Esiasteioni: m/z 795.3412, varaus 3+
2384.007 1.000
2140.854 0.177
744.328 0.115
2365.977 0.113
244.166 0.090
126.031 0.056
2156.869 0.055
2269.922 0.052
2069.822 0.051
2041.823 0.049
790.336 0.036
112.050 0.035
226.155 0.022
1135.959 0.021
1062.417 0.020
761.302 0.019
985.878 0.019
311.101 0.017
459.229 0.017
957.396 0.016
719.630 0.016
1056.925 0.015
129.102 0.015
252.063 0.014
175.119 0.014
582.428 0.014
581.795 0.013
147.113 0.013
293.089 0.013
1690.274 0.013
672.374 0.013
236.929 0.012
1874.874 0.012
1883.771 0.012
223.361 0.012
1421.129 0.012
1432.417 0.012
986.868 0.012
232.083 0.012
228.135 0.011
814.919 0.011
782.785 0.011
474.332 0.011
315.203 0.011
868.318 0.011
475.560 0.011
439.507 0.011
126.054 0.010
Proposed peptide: INNEDLNNNNQENMTSSVAPK + a calcium ion in place of two protons (+37.947 Da) (site open)
Certainty: low
Explained peaks:
| m/z | ion |
|---|---|
| 129.102 | y1-H2O |
| 147.113 | y1 |
| 226.155 | y2-H2O |
| 228.135 | b2 |
| 244.166 | y2 |
| 315.203 | y3 |
| 459.229 | y9-NH3++ |
| 719.630 | y19+++ |
| 957.396 | y17++ |
| 1135.959 | y20++ |
| 2041.823 | a18 |
| 2069.822 | b18 |
| 2140.854 | b19 |
| 2156.869 | y19 |
| 2384.007 | precursor |

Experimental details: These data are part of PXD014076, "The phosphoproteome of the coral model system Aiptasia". Source species: Exaiptasia diaphana. Recorded for this sample: material: whole anemones; extract: TiO2 phosphopeptide enrichment after high pH fractionation. The protein sample was treated with trypsin for digestion. Peaks come from MaxQuant's processed lists, in which most multiply charged fragments are given as 1+.